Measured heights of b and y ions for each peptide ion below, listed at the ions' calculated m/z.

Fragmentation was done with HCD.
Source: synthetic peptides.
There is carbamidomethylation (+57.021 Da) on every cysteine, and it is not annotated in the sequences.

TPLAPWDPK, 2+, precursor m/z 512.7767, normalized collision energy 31
productMz:147.11; rel_int:643; ann:y1 | productMz:199.11; rel_int:1221; ann:b2 | productMz:244.17; rel_int:10000; ann:y2 | productMz:312.19; rel_int:1832; ann:b3 |
productMz:321.67; rel_int:200; ann:y5 2+ | productMz:359.19; rel_int:402; ann:y3 | productMz:383.23; rel_int:2776; ann:b4 | productMz:462.25; rel_int:1655; ann:y8 2+ |
productMz:480.28; rel_int:81; ann:b5 | productMz:545.27; rel_int:184; ann:y4 | productMz:642.32; rel_int:4419; ann:y5 | productMz:713.36; rel_int:2666; ann:y6 |
productMz:781.39; rel_int:1956; ann:b7 | productMz:826.45; rel_int:2070; ann:y7 | productMz:923.50; rel_int:279; ann:y8

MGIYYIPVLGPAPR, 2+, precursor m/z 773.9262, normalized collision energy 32
productMz:175.12; rel_int:100; ann:y1 | productMz:189.07; rel_int:677; ann:b2 | productMz:272.17; rel_int:123; ann:y2 | productMz:302.15; rel_int:1357; ann:b3 |
productMz:403.75; rel_int:175; ann:y8 2+ | productMz:440.26; rel_int:152; ann:y4 | productMz:460.29; rel_int:49; ann:y9 2+ | productMz:465.22; rel_int:606; ann:b4 |
productMz:497.28; rel_int:481; ann:y5 | productMz:610.37; rel_int:384; ann:y6 | productMz:628.28; rel_int:688; ann:b5 | productMz:709.44; rel_int:151; ann:y7 |
productMz:741.36; rel_int:117; ann:b6 | productMz:806.49; rel_int:10000; ann:y8 | productMz:919.57; rel_int:1869; ann:y9 | productMz:1050.57; rel_int:108; ann:b9 |
productMz:1082.64; rel_int:1981; ann:y10 | productMz:1107.59; rel_int:98; ann:b10 | productMz:1245.70; rel_int:1301; ann:y11 | productMz:1415.80; rel_int:54; ann:y13

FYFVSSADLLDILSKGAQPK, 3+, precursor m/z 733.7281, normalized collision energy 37
productMz:147.11; rel_int:1769; ann:y1 | productMz:244.17; rel_int:5352; ann:y2 | productMz:311.14; rel_int:10000; ann:b2 | productMz:372.22; rel_int:265; ann:y3 |
productMz:443.26; rel_int:353; ann:y4 | productMz:458.21; rel_int:1949; ann:b3 | productMz:500.28; rel_int:3164; ann:y5 | productMz:585.35; rel_int:1791; ann:y11 2+ |
productMz:628.38; rel_int:1404; ann:y6 | productMz:641.89; rel_int:334; ann:y12 2+ | productMz:699.40; rel_int:713; ann:y13 2+ | productMz:715.41; rel_int:3650; ann:y7 |
productMz:778.44; rel_int:592; ann:y15 2+ | productMz:821.95; rel_int:972; ann:y16 2+ | productMz:828.49; rel_int:3657; ann:y8 | productMz:941.58; rel_int:1689; ann:y9 |
productMz:945.02; rel_int:303; ann:y18 2+ | productMz:1056.60; rel_int:4248; ann:y10 | productMz:1169.69; rel_int:2351; ann:y11 | productMz:1282.77; rel_int:620; ann:y12 |
productMz:1397.80; rel_int:787; ann:y13 | productMz:1468.84; rel_int:307; ann:y14 | productMz:1642.90; rel_int:263; ann:y16

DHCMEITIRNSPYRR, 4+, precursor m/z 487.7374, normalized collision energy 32
productMz:175.12; rel_int:2327; ann:y1 | productMz:253.09; rel_int:5273; ann:b2 | productMz:413.12; rel_int:573; ann:b3 | productMz:425.91; rel_int:2229; ann:y10 3+ |
productMz:512.61; rel_int:2578; ann:y12 3+ | productMz:565.95; rel_int:10000; ann:y13 3+ | productMz:581.83; rel_int:707; ann:y9 2+ | productMz:638.37; rel_int:588; ann:y10 2+ |
productMz:673.21; rel_int:715; ann:b5 | productMz:702.89; rel_int:1642; ann:y11 2+ | productMz:768.41; rel_int:606; ann:y12 2+

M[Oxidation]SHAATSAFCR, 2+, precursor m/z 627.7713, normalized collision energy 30
productMz:175.12; rel_int:3240; ann:y1 | productMz:235.07; rel_int:400; ann:b2 | productMz:308.13; rel_int:941; ann:b6 2+ | productMz:335.15; rel_int:195; ann:y2 |
productMz:372.13; rel_int:2167; ann:b3 | productMz:443.17; rel_int:1931; ann:b4 | productMz:510.74; rel_int:10000; ann:y9 2+ | productMz:514.21; rel_int:1176; ann:b5 |
productMz:554.25; rel_int:1385; ann:y10 2+ | productMz:615.26; rel_int:202; ann:b6 | productMz:741.33; rel_int:3979; ann:y6 | productMz:812.37; rel_int:7930; ann:y7 |
productMz:883.41; rel_int:8057; ann:y8 | productMz:920.39; rel_int:165; ann:b9 | productMz:1020.47; rel_int:1266; ann:y9 | productMz:1107.50; rel_int:512; ann:y10

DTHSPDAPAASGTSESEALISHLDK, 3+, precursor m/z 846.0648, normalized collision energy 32
productMz:147.11; rel_int:1508; ann:y1 | productMz:217.08; rel_int:1722; ann:b2 | productMz:262.14; rel_int:2031; ann:y2 | productMz:354.14; rel_int:4705; ann:b3 |
productMz:356.70; rel_int:289; ann:y6 2+ | productMz:362.65; rel_int:320; ann:b7 2+ | productMz:375.22; rel_int:1945; ann:y3 | productMz:411.17; rel_int:3977; ann:b8 2+ |
productMz:413.25; rel_int:333; ann:y7 2+ | productMz:441.17; rel_int:7749; ann:b4 | productMz:446.69; rel_int:3408; ann:b9 2+ | productMz:448.76; rel_int:408; ann:y8 2+ |
productMz:482.21; rel_int:2834; ann:b10 2+ | productMz:512.28; rel_int:3555; ann:y4 | productMz:513.28; rel_int:1170; ann:y9 2+ | productMz:525.73; rel_int:1234; ann:b11 2+ |
productMz:538.23; rel_int:236; ann:b5 | productMz:554.24; rel_int:640; ann:b12 2+ | productMz:556.80; rel_int:919; ann:y10 2+ | productMz:599.31; rel_int:10000; ann:y5 |
productMz:604.76; rel_int:715; ann:b13 2+ | productMz:621.32; rel_int:414; ann:y11 2+ | productMz:653.25; rel_int:1631; ann:b6 | productMz:664.84; rel_int:765; ann:y12 2+ |
productMz:712.40; rel_int:6113; ann:y6 | productMz:715.36; rel_int:627; ann:y13 2+ | productMz:724.29; rel_int:8442; ann:b7 | productMz:743.87; rel_int:396; ann:y14 2+ |
productMz:756.32; rel_int:331; ann:b16 2+ | productMz:787.39; rel_int:724; ann:y15 2+ | productMz:820.84; rel_int:456; ann:b17 2+ | productMz:821.34; rel_int:616; ann:b8 |
productMz:822.91; rel_int:507; ann:y16 2+ | productMz:825.48; rel_int:4512; ann:y7 | productMz:856.36; rel_int:720; ann:b18 2+ | productMz:858.43; rel_int:276; ann:y17 2+ |
productMz:892.38; rel_int:4275; ann:b9 | productMz:896.52; rel_int:5312; ann:y8 | productMz:906.95; rel_int:2350; ann:y18 2+ | productMz:912.90; rel_int:244; ann:b19 2+ |
productMz:942.47; rel_int:886; ann:y19 2+ | productMz:963.42; rel_int:4253; ann:b10 | productMz:1025.56; rel_int:2878; ann:y9 | productMz:1048.51; rel_int:2190; ann:y21 2+ |
productMz:1050.45; rel_int:1488; ann:b11 | productMz:1092.03; rel_int:610; ann:y22 2+ | productMz:1107.47; rel_int:1245; ann:b12 | productMz:1112.59; rel_int:6328; ann:y10 |
productMz:1208.52; rel_int:803; ann:b13 | productMz:1241.64; rel_int:2450; ann:y11 | productMz:1328.67; rel_int:3906; ann:y12 | productMz:1424.59; rel_int:288; ann:b15 |
productMz:1429.72; rel_int:1017; ann:y13 | productMz:1486.74; rel_int:1620; ann:y14 | productMz:1573.77; rel_int:1357; ann:y15 | productMz:1644.81; rel_int:696; ann:y16 |
productMz:1812.90; rel_int:360; ann:y18

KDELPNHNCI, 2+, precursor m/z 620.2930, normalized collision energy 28
productMz:132.10; rel_int:418; ann:y1 | productMz:244.13; rel_int:2690; ann:b2 | productMz:292.13; rel_int:2905; ann:y2 | productMz:373.17; rel_int:1022; ann:b3 |
productMz:406.18; rel_int:1521; ann:y3 | productMz:417.71; rel_int:823; ann:b7 2+ | productMz:474.73; rel_int:2236; ann:b8 2+ | productMz:486.26; rel_int:4062; ann:b4 |
productMz:543.23; rel_int:2112; ann:y4 | productMz:554.75; rel_int:3123; ann:b9 2+ | productMz:583.31; rel_int:505; ann:b5 | productMz:657.28; rel_int:953; ann:y5 |
productMz:697.35; rel_int:865; ann:b6 | productMz:754.33; rel_int:10000; ann:y6 | productMz:834.41; rel_int:2065; ann:b7 | productMz:867.41; rel_int:1450; ann:y7 |
productMz:948.45; rel_int:1879; ann:b8 | productMz:996.46; rel_int:1057; ann:y8 | productMz:1111.48; rel_int:2551; ann:y9

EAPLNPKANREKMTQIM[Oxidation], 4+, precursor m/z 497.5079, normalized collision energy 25
productMz:166.05; rel_int:1692; ann:y1 | productMz:201.09; rel_int:294; ann:b2 | productMz:279.14; rel_int:300; ann:y2 | productMz:455.90; rel_int:42; ann:y11 3+ |
productMz:488.26; rel_int:784; ann:y12 3+ | productMz:526.27; rel_int:663; ann:y13 3+ | productMz:563.96; rel_int:1306; ann:y14 3+ | productMz:596.31; rel_int:10000; ann:y15 3+ |
productMz:619.30; rel_int:150; ann:y10 2+ | productMz:619.99; rel_int:316; ann:y16 3+ | productMz:731.88; rel_int:536; ann:y12 2+ | productMz:788.90; rel_int:316; ann:y13 2+ |
productMz:845.44; rel_int:88; ann:y14 2+

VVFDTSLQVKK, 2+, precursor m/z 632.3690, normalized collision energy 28
productMz:147.11; rel_int:515; ann:y1 | productMz:199.14; rel_int:3398; ann:b2 | productMz:275.21; rel_int:609; ann:y2 | productMz:346.21; rel_int:202; ann:b3 |
productMz:374.28; rel_int:323; ann:y3 | productMz:402.25; rel_int:371; ann:y7 2+ | productMz:459.77; rel_int:255; ann:y8 2+ | productMz:461.24; rel_int:225; ann:b4 |
productMz:502.33; rel_int:416; ann:y4 | productMz:533.30; rel_int:4583; ann:y9 2+ | productMz:562.29; rel_int:127; ann:b5 | productMz:582.83; rel_int:1344; ann:y10 2+ |
productMz:615.42; rel_int:470; ann:y5 | productMz:702.45; rel_int:847; ann:y6 | productMz:803.50; rel_int:2124; ann:y7 | productMz:918.53; rel_int:3259; ann:y8 |
productMz:1065.59; rel_int:10000; ann:y9 | productMz:1164.66; rel_int:527; ann:y10

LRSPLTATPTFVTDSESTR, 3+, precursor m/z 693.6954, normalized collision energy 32
productMz:175.12; rel_int:1642; ann:y1 | productMz:270.19; rel_int:318; ann:b2 | productMz:334.71; rel_int:415; ann:b6 2+ | productMz:357.22; rel_int:378; ann:b3 |
productMz:363.20; rel_int:1140; ann:y3 | productMz:370.23; rel_int:535; ann:b7 2+ | productMz:420.75; rel_int:1027; ann:b8 2+ | productMz:492.24; rel_int:898; ann:y4 |
productMz:567.36; rel_int:891; ann:b5 | productMz:579.27; rel_int:3643; ann:y5 | productMz:620.30; rel_int:2179; ann:y11 2+ | productMz:668.41; rel_int:1538; ann:b6 |
productMz:694.30; rel_int:3889; ann:y6 | productMz:739.45; rel_int:3528; ann:b7 | productMz:795.35; rel_int:10000; ann:y7 | productMz:840.49; rel_int:5986; ann:b8 |
productMz:894.42; rel_int:4124; ann:y8 | productMz:1038.59; rel_int:1440; ann:b10 | productMz:1041.48; rel_int:2590; ann:y9 | productMz:1142.53; rel_int:1798; ann:y10 |
productMz:1185.66; rel_int:1201; ann:b11 | productMz:1239.59; rel_int:3291; ann:y11 | productMz:1284.73; rel_int:414; ann:b12

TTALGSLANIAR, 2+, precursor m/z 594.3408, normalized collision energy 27
productMz:203.10; rel_int:1875; ann:b2 | productMz:246.16; rel_int:515; ann:y2 | productMz:274.14; rel_int:3401; ann:b3 | productMz:372.72; rel_int:46; ann:y7 2+ |
productMz:387.22; rel_int:973; ann:b4 | productMz:401.23; rel_int:71; ann:y8 2+ | productMz:444.25; rel_int:227; ann:b5 | productMz:457.77; rel_int:466; ann:y9 2+ |
productMz:473.28; rel_int:985; ann:y4 | productMz:493.29; rel_int:530; ann:y10 2+ | productMz:531.28; rel_int:164; ann:b6 | productMz:543.82; rel_int:165; ann:y11 2+ |
productMz:544.32; rel_int:2817; ann:y5 | productMz:644.36; rel_int:94; ann:b7 | productMz:657.40; rel_int:1542; ann:y6 | productMz:715.40; rel_int:48; ann:b8 |
productMz:744.44; rel_int:2253; ann:y7 | productMz:801.46; rel_int:10000; ann:y8 | productMz:829.44; rel_int:32; ann:b9 | productMz:914.54; rel_int:2893; ann:y9 |
productMz:942.53; rel_int:57; ann:b10 | productMz:985.58; rel_int:2747; ann:y10 | productMz:1013.56; rel_int:18; ann:b11 | productMz:1086.63; rel_int:56; ann:y11

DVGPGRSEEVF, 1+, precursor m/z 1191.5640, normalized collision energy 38
productMz:166.09; rel_int:298; ann:y1 | productMz:215.10; rel_int:613; ann:b2 | productMz:272.12; rel_int:563; ann:b3 | productMz:369.18; rel_int:368; ann:b4 |
productMz:426.20; rel_int:306; ann:b5 | productMz:582.30; rel_int:1489; ann:b6 | productMz:669.33; rel_int:418; ann:b7 | productMz:766.37; rel_int:504; ann:y6 |
productMz:798.37; rel_int:1327; ann:b8 | productMz:920.45; rel_int:789; ann:y8 | productMz:927.42; rel_int:2125; ann:b9 | productMz:977.47; rel_int:956; ann:y9 |
productMz:1026.49; rel_int:544; ann:b10 | productMz:1076.54; rel_int:10000; ann:y10